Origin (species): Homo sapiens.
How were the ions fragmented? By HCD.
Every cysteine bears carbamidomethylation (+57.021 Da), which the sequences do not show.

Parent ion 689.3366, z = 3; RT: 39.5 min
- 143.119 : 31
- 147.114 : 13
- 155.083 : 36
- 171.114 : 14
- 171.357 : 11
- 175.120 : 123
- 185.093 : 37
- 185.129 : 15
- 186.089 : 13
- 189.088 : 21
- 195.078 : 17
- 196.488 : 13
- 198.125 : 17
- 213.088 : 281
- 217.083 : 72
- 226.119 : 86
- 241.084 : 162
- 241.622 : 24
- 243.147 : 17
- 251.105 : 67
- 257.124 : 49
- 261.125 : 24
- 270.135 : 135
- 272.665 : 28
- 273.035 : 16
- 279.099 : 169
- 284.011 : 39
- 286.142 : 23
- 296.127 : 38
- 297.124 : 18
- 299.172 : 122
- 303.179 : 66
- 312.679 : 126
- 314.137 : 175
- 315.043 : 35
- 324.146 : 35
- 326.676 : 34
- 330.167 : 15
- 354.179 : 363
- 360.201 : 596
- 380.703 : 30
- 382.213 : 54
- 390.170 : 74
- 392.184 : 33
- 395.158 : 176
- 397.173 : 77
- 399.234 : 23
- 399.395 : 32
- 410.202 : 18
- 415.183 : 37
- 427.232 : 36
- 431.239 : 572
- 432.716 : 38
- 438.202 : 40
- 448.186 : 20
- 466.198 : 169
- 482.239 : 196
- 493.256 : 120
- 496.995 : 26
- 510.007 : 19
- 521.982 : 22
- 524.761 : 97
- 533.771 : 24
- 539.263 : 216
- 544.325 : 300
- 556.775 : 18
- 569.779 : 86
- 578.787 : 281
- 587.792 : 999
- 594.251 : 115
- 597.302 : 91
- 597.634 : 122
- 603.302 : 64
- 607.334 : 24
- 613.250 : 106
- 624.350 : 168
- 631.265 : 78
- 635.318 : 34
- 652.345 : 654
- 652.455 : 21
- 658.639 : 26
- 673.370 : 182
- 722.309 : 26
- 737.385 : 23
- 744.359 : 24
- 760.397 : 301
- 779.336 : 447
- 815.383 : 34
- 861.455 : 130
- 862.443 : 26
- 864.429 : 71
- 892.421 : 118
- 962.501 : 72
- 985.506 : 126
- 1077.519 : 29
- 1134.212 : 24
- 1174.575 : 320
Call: [-17.0265]-QEPGAQQGIPDTTSELAGQR
Probability correct: 0.99
Modifications: cyclisation to pyroglutamate on the N-terminus
Formula: C85H136N26O34
Precursor error: +8.1 ppm
Explained intensity: 69%
Backbone bonds with an ion: 17 of 19
Source protein: Break repair meiotic recombinase recruitment factor 1 (BRME1, Q0VDD7)
Protein positions: 494-513
Matched peaks: 143.12 (internal-GI-CO); 155.08 (internal-PG); 171.11 (internal-GI); 175.12 (y1); 185.13 (internal-LA); 186.09 (internal-QG); 189.09 (internal-TS); 213.09 (a2); 217.08 (internal-DT); 226.12 (internal-PGA); 241.08 (b2); 257.12 (internal-QQ); 272.67 (y5++); 296.13 (internal-PDT-H2O); 299.17 (internal-QGI); 303.18 (y2); 314.14 (internal-PDT); 330.17 (internal-SEL); 354.18 (internal-PGAQ); 360.20 (y3); 380.70 (y7++); 395.16 (b4); 415.18 (internal-PDTT); 427.23 (internal-QQGI); 431.24 (y4); 438.20 (a5); 448.19 (b5-H2O); 466.20 (b5); 482.24 (internal-PGAQQ); 539.26 (y10++); 544.33 (y5); 578.79 (y11-H2O++); 587.79 (y11++); 594.25 (b6); 631.27 (internal-PDTTSE); 673.37 (y6); 722.31 (b7); 760.40 (y7); 779.34 (b8); 861.46 (y8); 864.43 (a9); 892.42 (b9); 962.50 (y9); 1077.52 (y10); 1174.58 (y11)